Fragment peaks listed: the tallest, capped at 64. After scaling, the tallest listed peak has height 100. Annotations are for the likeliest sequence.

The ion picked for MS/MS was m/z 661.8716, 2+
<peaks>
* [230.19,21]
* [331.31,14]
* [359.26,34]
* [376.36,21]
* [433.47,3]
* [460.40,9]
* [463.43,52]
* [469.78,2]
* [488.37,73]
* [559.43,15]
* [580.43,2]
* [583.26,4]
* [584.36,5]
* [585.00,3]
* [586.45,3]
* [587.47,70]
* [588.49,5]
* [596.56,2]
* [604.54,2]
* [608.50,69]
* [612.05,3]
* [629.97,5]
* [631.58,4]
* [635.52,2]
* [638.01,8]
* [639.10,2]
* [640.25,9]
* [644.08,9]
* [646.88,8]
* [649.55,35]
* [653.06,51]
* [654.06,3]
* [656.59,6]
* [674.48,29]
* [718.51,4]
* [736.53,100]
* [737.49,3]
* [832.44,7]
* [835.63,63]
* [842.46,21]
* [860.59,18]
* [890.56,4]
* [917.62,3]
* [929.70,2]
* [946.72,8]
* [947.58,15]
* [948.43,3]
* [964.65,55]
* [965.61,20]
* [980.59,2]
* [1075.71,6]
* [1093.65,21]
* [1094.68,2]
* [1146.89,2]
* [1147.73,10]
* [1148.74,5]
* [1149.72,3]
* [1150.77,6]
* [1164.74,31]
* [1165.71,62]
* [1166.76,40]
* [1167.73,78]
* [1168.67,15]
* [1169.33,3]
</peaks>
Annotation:
ion	m/z
y4	736.53
b2	488.37
b3	587.47
y5	835.63
y6	964.65
y2	463.43
prec-H2O^2+	653.06
y3	649.55
b1	359.26
b4	674.48
y1	376.36
b5-H2O	842.46
y6 isotope	965.61
b5	860.59
a3	559.43
b6	947.58
a1	331.31
a2	460.40
y6-H2O	946.72
b4-H2O	656.59
b3 isotope	588.49
y4-H2O	718.51
y3-H2O	631.58
b6 isotope	948.43
y4 isotope	737.49
b6-H2O	929.70
Best match: [+229.1629]-EEVSWSK[+229.1629]
Assignment confidence: 99%
Modified residues: a TMT 6/10/11-plex tag on the N-terminus and a TMT 6/10/11-plex tag on K7
Chemical formula: C54[13C]8H97N11[15N]2O18
Calculated mass: 1321.7284 Da
Intensity explained: 61%
Backbone bonds with an ion: 6 of 6
Observed mass: 1321.729 Da
Order taken from the database: none

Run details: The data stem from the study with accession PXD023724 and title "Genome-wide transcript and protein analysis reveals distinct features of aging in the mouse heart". The sample material stems from Mus musculus. Recorded for this sample: strain: Diversity Outbred; material: heart; mixed in run: 10 mice of ages 6, 12 and 18 months, both sexes. Digestion: trypsin. Precursors were fragmented using CID; instrument: Orbitrap Fusion. The fragment scans are low resolution (about ±0.5 m/z).